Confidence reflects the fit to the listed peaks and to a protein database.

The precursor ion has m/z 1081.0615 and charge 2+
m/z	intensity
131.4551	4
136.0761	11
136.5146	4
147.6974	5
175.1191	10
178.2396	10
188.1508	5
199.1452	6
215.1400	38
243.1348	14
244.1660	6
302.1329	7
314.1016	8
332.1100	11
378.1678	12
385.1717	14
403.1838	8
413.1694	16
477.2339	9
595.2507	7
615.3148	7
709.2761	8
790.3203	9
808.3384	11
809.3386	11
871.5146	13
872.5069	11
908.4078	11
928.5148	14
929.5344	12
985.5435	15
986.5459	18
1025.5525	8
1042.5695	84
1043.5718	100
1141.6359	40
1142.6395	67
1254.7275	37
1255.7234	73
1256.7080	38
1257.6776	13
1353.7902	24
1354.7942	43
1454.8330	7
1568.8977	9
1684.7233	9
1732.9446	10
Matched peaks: 136.0761 [imm Y]; 175.1191 [y1]; 302.1329 [internal-SDV]; 314.1016 [b3-H2O]; 332.1100 [b3]; 378.1678 [internal-DVY]; 413.1694 [b4-H2O]; 477.2339 [internal-VYDV]; 709.2761 [b6]; 790.3203 [b7-H2O]; 808.3384 [b7]; 809.3386 [b7 M+1]; 871.5146 [y9]; 928.5148 [y10]; 985.5435 [y11]; 986.5459 [y11 M+1]; 1025.5525 [y12-NH3]; 1042.5695 [y12]; 1043.5718 [y12 M+1]; 1141.6359 [y13]; 1254.7275 [y14]; 1353.7902 [y15]
Assignment: ESDVYDVVIVGGGPSGLSAAIR
Conf.: 90%
Calculated monoisotopic mass: 2160.1063 Da
Precursor error: +1.0 ppm
Share of listed intensity explained: 52%
Cleavages seen: 10 of 21
Source protein: Electron transfer flavoprotein-ubiquinone oxidoreductase, mitochondrial (let-721, Q11190)
Protein positions: 47-68
Species: Caenorhabditis elegans

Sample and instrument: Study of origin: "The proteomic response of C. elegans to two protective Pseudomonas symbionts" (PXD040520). Sampled organism(s): Caenorhabditis elegans. Experimental condition: material: whole body; genotype: wild type; treatment: Pseudomonas lurida MYb11; time: 12 h post L4 (young adult); medium: peptone-free medium plates. Protein cleavage by trypsin. MS instrument: Orbitrap Fusion Lumos | fragmentation: HCD.